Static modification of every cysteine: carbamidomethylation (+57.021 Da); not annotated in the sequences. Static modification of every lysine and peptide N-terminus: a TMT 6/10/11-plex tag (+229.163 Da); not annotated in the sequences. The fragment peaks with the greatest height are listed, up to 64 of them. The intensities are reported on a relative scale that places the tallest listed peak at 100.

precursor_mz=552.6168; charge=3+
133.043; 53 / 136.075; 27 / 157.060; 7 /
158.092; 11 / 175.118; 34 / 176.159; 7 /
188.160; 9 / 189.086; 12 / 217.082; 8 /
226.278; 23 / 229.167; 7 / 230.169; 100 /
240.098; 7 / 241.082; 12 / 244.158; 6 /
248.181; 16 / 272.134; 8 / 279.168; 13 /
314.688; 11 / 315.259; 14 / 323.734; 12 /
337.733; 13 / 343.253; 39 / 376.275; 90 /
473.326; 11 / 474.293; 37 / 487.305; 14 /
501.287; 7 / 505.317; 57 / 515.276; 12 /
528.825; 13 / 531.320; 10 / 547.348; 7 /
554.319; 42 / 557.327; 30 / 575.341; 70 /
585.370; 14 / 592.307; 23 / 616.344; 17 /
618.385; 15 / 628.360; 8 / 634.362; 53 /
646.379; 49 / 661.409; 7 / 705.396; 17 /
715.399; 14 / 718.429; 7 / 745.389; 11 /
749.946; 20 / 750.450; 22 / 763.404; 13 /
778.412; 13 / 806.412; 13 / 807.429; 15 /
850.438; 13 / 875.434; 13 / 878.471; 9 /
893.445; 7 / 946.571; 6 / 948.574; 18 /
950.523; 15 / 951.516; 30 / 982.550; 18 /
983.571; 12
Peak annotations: 376.275 = y1; 505.317 = y2; 634.362 = y3; 763.404 = y4; 850.438 = y5; 343.253 = b1; 474.293 = b2; 575.341 = b3; 646.379 = b4; 806.412 = b5; 893.445 = b6; 487.305 = y2-H2O; 244.158 = y2-H2O²⁺; 616.344 = y3-H2O; 745.389 = y4-H2O; 557.327 = b3-H2O; 628.360 = b4-H2O; 875.434 = b6-H2O; 315.259 = a1; 547.348 = a3; 618.385 = a4; 778.412 = a5; 189.086 = internal-SE-CO; 217.082 = internal-SE; 133.043 = imm. C(cam); 230.169 = cleaved tag
Best hit: IMTACSEEEK 99%
Explained intensity: 58%; Cleavages seen: 9 of 9; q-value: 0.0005; Source protein: Dystonin (DST, Q03001); Observed mass: 1654.829 Da; Stretches of unproven order: none

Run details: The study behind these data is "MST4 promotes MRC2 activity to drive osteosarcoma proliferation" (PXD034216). The sample was taken from Homo sapiens. Protein digestion was performed with trypsin. Fragmentation: HCD; instrument: Orbitrap Fusion.